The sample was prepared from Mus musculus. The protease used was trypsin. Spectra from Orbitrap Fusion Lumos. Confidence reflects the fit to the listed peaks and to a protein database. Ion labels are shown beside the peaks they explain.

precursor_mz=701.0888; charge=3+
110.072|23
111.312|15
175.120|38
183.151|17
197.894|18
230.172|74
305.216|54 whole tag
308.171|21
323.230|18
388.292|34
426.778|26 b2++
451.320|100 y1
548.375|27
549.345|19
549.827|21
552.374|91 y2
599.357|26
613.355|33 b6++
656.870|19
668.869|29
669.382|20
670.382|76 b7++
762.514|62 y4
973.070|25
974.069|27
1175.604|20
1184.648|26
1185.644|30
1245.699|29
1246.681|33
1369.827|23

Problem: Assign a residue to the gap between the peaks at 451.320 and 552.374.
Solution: For a gap of 101.054, the match is threonine (T), with residue mass 101.048.

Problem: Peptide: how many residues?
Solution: A total of 11 residues.

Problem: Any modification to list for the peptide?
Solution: Yes. Mods: a TMTpro tag on the N-terminus, a TMTpro tag on K1 and a TMTpro tag on K11.

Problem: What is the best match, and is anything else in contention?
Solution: (tmtpro)-K(tmtpro)DSASQNPLTK(tmtpro) (0.99)

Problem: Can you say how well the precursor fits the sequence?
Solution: The error is +4.0 ppm relative to the theoretical m/z of 701.0860.

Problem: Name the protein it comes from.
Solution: Integrin alpha-M (Itgam, P05555), residues 830 to 840; it is shared, with other genes numbering 7.